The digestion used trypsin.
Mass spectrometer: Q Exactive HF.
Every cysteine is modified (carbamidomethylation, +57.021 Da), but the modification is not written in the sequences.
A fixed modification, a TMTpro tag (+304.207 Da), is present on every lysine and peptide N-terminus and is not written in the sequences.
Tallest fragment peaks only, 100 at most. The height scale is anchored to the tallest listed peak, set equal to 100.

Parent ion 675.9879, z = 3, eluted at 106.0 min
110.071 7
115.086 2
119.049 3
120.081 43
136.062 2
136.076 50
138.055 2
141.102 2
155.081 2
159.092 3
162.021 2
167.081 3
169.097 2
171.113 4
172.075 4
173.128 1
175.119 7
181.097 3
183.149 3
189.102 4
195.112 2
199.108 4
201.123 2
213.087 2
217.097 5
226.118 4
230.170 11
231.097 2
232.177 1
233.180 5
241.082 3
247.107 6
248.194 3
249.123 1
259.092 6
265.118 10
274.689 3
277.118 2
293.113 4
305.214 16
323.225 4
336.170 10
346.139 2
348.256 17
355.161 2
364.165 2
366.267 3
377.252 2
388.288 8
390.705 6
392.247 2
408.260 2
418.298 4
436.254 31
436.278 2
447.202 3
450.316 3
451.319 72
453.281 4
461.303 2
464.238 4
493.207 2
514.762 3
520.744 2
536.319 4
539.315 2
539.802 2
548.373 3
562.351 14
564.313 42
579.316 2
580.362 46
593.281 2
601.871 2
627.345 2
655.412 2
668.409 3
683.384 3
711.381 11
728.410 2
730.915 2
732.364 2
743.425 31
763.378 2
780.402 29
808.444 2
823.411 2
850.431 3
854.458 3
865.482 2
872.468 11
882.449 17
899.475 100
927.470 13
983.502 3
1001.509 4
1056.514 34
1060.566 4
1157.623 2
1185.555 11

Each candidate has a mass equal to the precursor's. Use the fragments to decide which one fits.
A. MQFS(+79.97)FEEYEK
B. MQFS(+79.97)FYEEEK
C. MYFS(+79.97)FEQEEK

(A)
b and y ions matched in the spectrum: 8 for A, 6 for B and 3 for C.

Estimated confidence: 99%
Ions assigned: immonium F at 120.081; immonium Y at 136.076; internal EE-CO at 231.097; internal EE-H2O at 241.082; internal FE-CO at 249.123; internal EE at 259.092; internal EY-CO at 265.118; internal FE at 277.118; internal EY at 293.113; intact tag at 305.214; a1+ at 408.260; b1+ at 436.254; y1+ at 451.319; a2+ at 536.319; y2-H2O+ at 562.351; b2+ at 564.313; y2+ at 580.362; a3+ at 683.384; b3+ at 711.381; y3+ at 743.425; b4-H3PO4+ at 780.402; y4-H2O+ at 854.458; y4+ at 872.468; b5-H3PO4+ at 927.470; y5-H2O+ at 983.502; y5+ at 1001.509; b6-H3PO4+ at 1056.514; b7-H3PO4+ at 1185.555